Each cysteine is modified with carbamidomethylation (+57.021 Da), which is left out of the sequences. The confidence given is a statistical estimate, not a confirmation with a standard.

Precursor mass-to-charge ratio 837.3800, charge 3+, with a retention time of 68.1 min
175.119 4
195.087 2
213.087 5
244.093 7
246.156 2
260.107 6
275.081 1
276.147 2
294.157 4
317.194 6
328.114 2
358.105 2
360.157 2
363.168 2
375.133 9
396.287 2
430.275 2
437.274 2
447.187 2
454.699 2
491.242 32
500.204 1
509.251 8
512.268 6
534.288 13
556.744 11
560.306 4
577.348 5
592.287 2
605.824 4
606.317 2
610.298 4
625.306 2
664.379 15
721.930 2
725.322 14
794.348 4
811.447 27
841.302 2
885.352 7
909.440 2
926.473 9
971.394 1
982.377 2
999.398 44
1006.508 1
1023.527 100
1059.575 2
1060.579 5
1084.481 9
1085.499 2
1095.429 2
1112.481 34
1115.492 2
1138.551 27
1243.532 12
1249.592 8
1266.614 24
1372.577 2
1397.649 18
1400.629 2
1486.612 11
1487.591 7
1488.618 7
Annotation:
  175.119 y1 +R
  246.156 y2 +A
  317.194 y3 +A
  430.275 y4 +L
  577.348 y5 +F
  664.379 y6 +S
  811.447 y7 +F
  926.473 y8 +D
  1023.527 y9 +P
  512.268 y9²⁺
  1138.551 y10 +D
  1266.614 y11 +Q
  1397.649 y12 +M
  195.087 b2 +HG
  294.157 b3 +V
  509.251 b5 +SQ
  610.298 b6 +T
  725.322 b7 +D
  363.168 b7²⁺
  885.352 b8 +C
  999.398 b9 +N
  500.204 b9²⁺
  1112.481 b10 +I
  556.744 b10²⁺
  1243.532 b11 +M
  1486.612 b13 +QD
  909.440 y8-NH3
  1006.508 y9-NH3
  1249.592 y11-NH3
  276.147 b3-H2O
  491.242 b5-H2O
  592.287 b6-H2O
  982.377 b9-NH3
  1084.481 a10
  213.087 int(DP)
  244.093 int(QD)
  260.107 int(MQ)
  275.081 int(CN)
  328.114 int(DPD)
  360.157 int(PDF)
  375.133 int(MQD)
  447.187 int(PDFS)
Top candidate: HGVSQTDCNIMQDPDFSFLAAR isolated at M+1 [90%]
From protein: Chromodomain-helicase-DNA-binding protein 8 (CHD8, Q9HCK8)
Protein positions: 1940-1961
Precursor neutral mass: 2509.118 Da (M+1 peak)
Order not fixed by the main ion series: H1-G2, S4-Q5

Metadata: organism=Homo sapiens. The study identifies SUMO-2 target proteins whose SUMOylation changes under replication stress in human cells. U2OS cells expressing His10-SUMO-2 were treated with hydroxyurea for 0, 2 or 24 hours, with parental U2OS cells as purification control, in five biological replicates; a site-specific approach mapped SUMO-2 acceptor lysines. Experimental condition: strain: U2OS; extract: His10-SUMO-2 conjugate purification (denaturing). Digestion: trypsin. Peptide fragmentation: HCD.